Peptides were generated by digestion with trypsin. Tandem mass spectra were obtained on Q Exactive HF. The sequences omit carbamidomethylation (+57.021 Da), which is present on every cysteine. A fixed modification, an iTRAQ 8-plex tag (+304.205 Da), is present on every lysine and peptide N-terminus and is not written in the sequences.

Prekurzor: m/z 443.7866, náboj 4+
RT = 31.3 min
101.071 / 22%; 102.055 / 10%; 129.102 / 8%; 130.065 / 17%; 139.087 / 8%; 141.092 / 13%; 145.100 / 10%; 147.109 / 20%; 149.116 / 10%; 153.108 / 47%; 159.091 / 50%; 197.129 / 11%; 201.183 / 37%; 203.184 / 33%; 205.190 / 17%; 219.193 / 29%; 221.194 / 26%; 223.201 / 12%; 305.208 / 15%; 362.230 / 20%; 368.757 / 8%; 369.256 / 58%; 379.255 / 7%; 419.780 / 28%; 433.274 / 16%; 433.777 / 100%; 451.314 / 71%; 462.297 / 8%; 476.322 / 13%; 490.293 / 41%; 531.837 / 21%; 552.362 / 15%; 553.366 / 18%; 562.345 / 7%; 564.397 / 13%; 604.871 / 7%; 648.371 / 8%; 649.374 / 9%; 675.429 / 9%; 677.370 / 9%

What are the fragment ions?
- 101.07: Q immonium
- 102.06: E immonium
- 305.21: tag ion
- 369.26: b1(2+)
- 433.78: b2(2+)
- 451.31: y1
- 531.84: b4-18(2+)
- 564.40: y2
- 604.87: b5(2+)
- 675.43: y3-17

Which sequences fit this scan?
- KELTQIK - 95%

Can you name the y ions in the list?
y1 and y2.

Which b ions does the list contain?
b1, b2 and b5.

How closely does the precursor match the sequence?
Calculated m/z: 443.7907; error: -9.2 ppm.